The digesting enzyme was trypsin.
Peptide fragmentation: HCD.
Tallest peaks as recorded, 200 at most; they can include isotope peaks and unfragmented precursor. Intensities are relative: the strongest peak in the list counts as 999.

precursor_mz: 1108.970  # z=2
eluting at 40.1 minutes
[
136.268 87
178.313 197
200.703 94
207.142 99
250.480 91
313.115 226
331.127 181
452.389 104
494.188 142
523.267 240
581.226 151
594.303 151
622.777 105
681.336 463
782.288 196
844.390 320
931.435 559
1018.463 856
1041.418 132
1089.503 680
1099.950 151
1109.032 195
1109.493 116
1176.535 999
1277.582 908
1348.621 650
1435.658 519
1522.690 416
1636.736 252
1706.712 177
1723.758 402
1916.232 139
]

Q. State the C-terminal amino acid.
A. R, that is, arginine.

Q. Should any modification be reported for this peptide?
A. Modifications to report: none.

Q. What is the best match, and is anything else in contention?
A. DSQYSNSSATSASSYSANSFR
ID confidence: secure

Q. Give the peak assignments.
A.
ion	m/z
y4+	523.267
y5+ +A	594.303
y6+ +S	681.336
y7+ +Y	844.390
y8+ +S	931.435
y9+ +S	1018.463
y10+ +A	1089.503
y11+ +S	1176.535
y12+ +T	1277.582
y13+ +A	1348.621
y14+ +S	1435.658
y15+ +S	1522.690
y16+ +N	1636.736
y17+ +S	1723.758
b3+ +DSQ	331.127
b4+ +Y	494.188
b5+ +S	581.226
b7+ +NS	782.288
b10+ +SAT	1041.418
y17-NH3+	1706.712
b3-H2O+	313.115

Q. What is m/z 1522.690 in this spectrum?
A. Peak at m/z 1522.690, assigned y15+: the last 15 residues (SSATSASSYSANSFR), charge 1+.